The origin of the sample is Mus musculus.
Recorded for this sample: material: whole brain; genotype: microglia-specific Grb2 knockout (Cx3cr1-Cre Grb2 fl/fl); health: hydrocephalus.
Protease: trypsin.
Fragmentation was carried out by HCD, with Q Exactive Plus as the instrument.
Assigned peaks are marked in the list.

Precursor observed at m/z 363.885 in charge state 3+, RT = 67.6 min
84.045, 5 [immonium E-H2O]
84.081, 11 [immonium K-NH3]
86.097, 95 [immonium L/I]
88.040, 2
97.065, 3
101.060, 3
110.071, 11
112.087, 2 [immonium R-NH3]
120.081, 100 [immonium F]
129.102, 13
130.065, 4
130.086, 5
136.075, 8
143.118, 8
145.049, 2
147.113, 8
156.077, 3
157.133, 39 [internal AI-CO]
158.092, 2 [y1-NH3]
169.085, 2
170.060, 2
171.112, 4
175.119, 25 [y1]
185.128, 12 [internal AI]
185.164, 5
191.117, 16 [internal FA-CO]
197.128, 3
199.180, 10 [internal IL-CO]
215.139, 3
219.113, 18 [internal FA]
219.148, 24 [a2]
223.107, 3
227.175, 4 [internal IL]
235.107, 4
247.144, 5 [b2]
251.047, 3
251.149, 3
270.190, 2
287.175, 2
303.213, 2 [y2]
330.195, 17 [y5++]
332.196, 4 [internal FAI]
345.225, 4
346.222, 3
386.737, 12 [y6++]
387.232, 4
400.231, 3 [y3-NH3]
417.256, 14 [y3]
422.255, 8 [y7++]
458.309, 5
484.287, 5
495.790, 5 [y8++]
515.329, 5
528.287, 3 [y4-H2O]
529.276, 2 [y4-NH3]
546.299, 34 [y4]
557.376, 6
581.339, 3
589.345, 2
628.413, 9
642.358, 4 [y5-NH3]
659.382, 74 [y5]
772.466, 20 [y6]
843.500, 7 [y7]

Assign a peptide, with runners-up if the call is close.
VFAILENKR, confident, 99%

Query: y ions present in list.
y1, y2, y3, y4, y5, y6, y7 and y8.